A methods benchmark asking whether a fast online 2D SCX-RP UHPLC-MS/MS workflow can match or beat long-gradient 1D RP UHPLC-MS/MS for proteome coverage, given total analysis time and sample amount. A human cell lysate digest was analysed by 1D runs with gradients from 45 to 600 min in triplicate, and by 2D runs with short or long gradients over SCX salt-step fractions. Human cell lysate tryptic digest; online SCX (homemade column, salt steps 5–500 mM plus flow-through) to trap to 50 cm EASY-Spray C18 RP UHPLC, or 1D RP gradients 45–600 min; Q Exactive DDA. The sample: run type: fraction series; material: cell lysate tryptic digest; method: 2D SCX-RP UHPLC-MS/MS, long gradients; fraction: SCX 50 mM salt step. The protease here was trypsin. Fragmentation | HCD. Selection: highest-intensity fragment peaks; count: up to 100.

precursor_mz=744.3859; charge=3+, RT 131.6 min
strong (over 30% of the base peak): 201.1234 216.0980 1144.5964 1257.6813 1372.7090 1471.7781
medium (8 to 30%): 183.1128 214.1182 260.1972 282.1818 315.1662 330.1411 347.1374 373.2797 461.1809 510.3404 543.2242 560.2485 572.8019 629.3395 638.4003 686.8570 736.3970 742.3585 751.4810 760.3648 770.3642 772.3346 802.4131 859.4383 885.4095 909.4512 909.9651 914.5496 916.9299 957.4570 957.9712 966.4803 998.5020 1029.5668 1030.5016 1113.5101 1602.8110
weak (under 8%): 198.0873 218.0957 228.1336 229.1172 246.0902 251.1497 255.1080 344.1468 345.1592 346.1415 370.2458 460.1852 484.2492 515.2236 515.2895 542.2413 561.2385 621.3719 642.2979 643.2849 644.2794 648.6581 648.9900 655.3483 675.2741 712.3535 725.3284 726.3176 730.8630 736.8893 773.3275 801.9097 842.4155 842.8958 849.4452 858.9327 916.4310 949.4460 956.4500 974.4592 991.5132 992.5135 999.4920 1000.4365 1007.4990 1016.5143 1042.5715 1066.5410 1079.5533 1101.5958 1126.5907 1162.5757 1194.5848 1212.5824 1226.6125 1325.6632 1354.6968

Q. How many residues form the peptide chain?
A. Residues: 19.

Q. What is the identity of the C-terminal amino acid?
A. That is lysine (K).

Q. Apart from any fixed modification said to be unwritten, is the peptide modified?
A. Yes, this peptide carries deamidation on N11.

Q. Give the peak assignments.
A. y2 +LK (260.1972); y3 +I (373.2797); y4 +H (510.3404); y5 +Q (638.4003); y6 +L (751.4810); y7 +Y (914.5496); y8 +D (1029.5668); y9 +N[Deamidated] (1144.5964); y9(2+) (572.8019); y10 +L (1257.6813); y10(2+) (629.3395); y11 +D (1372.7090); y11(2+) (686.8570); y12 +V (1471.7781); y12(2+) (736.3970); y13 +M (1602.8110); y13(2+) (801.9097); y14(2+) +N (858.9327); y15(2+) +T (909.4512); y16(2+) +N (966.4803); y18(2+) +TV (1066.5410); b2 +VT (201.1234); b5 +VNT (515.2895); b7 +NM (760.3648); b8 +V (859.4383); b9 +D (974.4592); y5-NH3 (621.3719); y9-H2O (1126.5907); y11-H2O (1354.6968); y16-NH3(2+) (957.9712); y17-NH3(2+) (1007.4990); b2-H2O (183.1128); b3-H2O (282.1818); b7-H2O (742.3585); b8-NH3 (842.4155); b9-H2O (956.4500); NT-H2O internal (198.0873); VN internal (214.1182); NT internal (216.0980); NM-CO internal (218.0957); DL internal (229.1172); NM internal (246.0902); HI internal (251.1497); TVN internal (315.1662); NTN internal (330.1411); DLN[Deamidated] internal (344.1468); NMV internal (345.1592); MVD internal (346.1415); TNM internal (347.1374); NMVD internal (460.1852); NTNM internal (461.1809); y13(2+) isotope (802.4131)

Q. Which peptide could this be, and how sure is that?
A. VTVNTNMVDLN[Deamidated]DYLQHILK - very strong, 99%

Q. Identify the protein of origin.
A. Coatomer subunit beta (COPB1, P53618), residues 853 to 871.